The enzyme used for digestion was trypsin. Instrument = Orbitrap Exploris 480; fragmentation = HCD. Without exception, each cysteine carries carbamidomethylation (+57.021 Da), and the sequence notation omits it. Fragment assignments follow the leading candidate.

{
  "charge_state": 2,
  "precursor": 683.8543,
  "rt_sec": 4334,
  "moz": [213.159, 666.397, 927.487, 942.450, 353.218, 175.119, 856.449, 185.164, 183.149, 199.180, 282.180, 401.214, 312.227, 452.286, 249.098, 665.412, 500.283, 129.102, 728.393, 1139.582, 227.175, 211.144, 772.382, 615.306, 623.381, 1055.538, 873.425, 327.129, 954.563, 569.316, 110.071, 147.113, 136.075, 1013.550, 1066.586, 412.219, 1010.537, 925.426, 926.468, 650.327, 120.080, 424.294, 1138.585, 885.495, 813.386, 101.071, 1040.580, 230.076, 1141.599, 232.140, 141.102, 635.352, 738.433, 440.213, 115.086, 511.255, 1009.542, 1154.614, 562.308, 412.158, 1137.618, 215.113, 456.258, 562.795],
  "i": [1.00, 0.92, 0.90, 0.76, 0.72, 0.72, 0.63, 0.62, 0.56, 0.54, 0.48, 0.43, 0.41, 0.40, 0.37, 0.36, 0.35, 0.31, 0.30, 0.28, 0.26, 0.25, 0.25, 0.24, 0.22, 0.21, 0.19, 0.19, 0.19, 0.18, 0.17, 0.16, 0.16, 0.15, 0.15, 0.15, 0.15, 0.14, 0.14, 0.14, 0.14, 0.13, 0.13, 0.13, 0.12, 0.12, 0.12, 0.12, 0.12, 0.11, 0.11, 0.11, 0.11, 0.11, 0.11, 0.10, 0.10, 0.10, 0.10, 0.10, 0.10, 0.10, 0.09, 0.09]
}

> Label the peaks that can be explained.
175.119 is y1 +R, 401.214 is y3 +PE, 500.283 is y4 +V, 615.306 is y5 +D, 728.393 is y6 +L, 856.449 is y7 +Q, 927.487 is y8 +A, 1040.580 is y9 +I, 1137.618 is y10 +P, 569.316 is y10²⁺, 230.076 is b3 +DGG, 327.129 is b4 +P, 440.213 is b5 +I, 511.255 is b6 +A, 412.219 is a5, 282.180 is int. PIA, 101.071 is imm Q

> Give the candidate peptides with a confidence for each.
* DGGPIAQLDVPER, 99%

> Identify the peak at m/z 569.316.
m/z 569.316, ion y10²⁺, the last 10 residues (PIAQLDVPER), charge 2+.

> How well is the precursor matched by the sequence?
The calculated m/z equals 683.8517; accordingly, the error equals +3.8 ppm.